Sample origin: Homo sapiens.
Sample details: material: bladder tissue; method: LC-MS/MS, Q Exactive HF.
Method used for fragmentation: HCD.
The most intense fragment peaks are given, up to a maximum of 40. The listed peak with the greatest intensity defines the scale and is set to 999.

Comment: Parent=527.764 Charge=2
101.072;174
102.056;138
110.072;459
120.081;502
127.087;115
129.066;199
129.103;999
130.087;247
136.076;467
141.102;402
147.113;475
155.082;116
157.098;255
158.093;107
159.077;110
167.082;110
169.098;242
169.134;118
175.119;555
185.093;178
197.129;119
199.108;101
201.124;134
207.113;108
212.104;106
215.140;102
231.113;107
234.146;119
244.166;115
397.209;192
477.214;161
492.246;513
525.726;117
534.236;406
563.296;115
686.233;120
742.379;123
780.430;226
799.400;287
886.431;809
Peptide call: APSGPTFYSK
Estimated confidence: 99%
Calculated monoisotopic mass: 1053.5131 Da
Cleavages seen: 7 of 9
From protein: Beta-galactosidase-1-like protein (GLB1L, Q6UWU2)
Position in protein: 534-543
Measured neutral mass: 1053.513 Da
Stretches of unproven order: P5-F7
Peak labels: y1 147.113; y2 234.146; y3 397.209; y6 742.379; y7 799.400; y8 886.431; y9^2 492.246; b2 169.098; y1-H2O 129.103; y1-NH3 130.087; a2 141.102; internal GP-CO 127.087; internal GP 155.082; internal PS-CO 157.098; internal PS-H2O 167.082; internal PS 185.093; internal PT 199.108; imm F 120.081; imm Y 136.076